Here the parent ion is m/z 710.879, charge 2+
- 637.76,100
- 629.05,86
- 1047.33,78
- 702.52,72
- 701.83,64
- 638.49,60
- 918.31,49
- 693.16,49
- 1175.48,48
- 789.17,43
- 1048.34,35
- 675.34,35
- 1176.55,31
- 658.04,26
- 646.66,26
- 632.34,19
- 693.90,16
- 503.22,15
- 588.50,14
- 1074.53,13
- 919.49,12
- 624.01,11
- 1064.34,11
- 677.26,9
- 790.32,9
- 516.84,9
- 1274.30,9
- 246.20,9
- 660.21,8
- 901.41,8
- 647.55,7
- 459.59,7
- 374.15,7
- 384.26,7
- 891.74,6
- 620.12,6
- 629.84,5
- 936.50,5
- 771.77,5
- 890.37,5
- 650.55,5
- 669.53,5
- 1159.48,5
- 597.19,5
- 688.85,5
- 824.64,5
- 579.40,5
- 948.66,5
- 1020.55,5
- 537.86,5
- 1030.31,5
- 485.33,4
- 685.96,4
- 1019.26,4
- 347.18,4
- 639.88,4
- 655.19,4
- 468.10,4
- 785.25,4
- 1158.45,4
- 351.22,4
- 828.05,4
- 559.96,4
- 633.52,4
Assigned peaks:
246.20 → y2+ +VK
374.15 → y3+ +K
503.22 → y4+ +E
632.34 → y5+ +E
597.19 → y9++
384.26 → b3+ +NIR
660.21 → b5+ +EF
789.17 → b6+ +E
918.31 → b7+ +E
1047.33 → b8+ +E
1175.48 → b9+ +K
637.76 → b10++ +V
901.41 → b7-NH3+
1030.31 → b8-NH3+
1158.45 → b9-NH3+
588.50 → y9-H2O++ or b9++
701.83 → prec-H2O++
633.52 → y5+ 13C
790.32 → b6+ 13C
919.49 → b7+ 13C
1048.34 → b8+ 13C
1176.55 → b9+ 13C
Best candidate: NIREFEEEKVK
Reliability: 99%
Mods: none | Cleavages seen: 8 of 10 | Taxon: Homo sapiens

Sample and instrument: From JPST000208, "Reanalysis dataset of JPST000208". Biological source: Homo sapiens. Conditions of this sample: material: cultured cells; health: colorectal cancer; mixed cell lines: SW480 (non-metastatic) and SW620 (metastatic). The protease used was trypsin. Data were collected on LTQ Orbitrap Velos. MS2 resolution: low (0.5 m/z tolerance).